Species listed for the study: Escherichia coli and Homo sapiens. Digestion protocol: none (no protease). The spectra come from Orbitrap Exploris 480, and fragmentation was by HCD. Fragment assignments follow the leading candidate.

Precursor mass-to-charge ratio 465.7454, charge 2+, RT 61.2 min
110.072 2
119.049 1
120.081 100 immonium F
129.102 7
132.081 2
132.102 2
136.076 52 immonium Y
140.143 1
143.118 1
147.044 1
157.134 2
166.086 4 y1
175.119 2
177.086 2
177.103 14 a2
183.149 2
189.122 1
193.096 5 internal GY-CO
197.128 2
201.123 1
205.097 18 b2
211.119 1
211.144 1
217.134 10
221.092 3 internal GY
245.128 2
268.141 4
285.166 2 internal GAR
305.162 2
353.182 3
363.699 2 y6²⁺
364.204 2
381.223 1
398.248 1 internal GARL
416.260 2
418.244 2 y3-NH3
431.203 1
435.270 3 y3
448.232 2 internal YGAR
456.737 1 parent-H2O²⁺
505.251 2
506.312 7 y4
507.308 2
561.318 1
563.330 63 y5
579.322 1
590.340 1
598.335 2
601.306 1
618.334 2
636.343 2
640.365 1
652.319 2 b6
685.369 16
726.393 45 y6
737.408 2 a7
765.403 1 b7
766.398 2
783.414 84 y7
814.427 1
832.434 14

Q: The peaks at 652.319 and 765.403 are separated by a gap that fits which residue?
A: The peaks are 113.084 apart, matching leucine or isoleucine (L/I) with residue mass 113.084.

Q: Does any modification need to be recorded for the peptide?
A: No, there is none to report.

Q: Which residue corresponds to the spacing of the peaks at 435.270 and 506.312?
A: The gap is 71.042, which matches alanine (A), residue mass 71.037.

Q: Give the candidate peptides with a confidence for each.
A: FGYGARLF
Confidence: 99%

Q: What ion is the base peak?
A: The peak at m/z 120.081 is the ion immonium F, which here means the immonium ion of phenylalanine.

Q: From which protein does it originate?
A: Activator of 90 kDa heat shock protein ATPase homolog 1 (AHSA1, O95433, Homo sapiens), residues 331 to 338.